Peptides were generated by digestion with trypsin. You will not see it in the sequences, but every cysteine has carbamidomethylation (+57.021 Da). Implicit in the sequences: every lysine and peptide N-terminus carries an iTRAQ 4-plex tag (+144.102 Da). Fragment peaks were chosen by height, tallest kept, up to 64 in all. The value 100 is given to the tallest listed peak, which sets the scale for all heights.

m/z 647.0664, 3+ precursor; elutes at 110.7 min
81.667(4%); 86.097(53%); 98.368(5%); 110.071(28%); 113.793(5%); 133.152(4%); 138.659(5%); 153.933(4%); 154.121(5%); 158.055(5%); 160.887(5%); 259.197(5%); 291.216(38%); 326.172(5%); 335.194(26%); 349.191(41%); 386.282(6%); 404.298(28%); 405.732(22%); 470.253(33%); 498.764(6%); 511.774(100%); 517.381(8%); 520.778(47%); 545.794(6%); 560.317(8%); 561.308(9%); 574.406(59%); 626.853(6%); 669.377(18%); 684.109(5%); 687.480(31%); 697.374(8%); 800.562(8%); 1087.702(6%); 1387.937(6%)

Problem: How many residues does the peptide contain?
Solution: Residues: 16.

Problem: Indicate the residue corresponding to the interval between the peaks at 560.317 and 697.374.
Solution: The two peaks differ by 137.057; this matches histidine (H), residue mass 137.059.

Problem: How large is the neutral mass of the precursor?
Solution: Neutral mass: 1938.177 Da; formula: (m/z − 1.00728) × 3.

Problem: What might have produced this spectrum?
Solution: {"SALSGHLETVILGLLK": "99%"}

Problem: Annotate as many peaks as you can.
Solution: 86.097: imm(L/I), 110.071: imm(H), 259.197: y3++, 291.216: y1, 349.191: b6++, 404.298: y2, 405.732: b7++, 470.253: b8++, 511.774: b9-H2O++, 517.381: y3, 520.778: b9++, 560.317: b5, 561.308: b10-H2O++, 574.406: y4, 626.853: b11++, 669.377: a6, 687.480: y5, 697.374: b6, 800.562: y6

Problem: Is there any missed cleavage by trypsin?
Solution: It has none.

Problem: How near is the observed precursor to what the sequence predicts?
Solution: The expected m/z is 647.0659, making the error +0.8 ppm.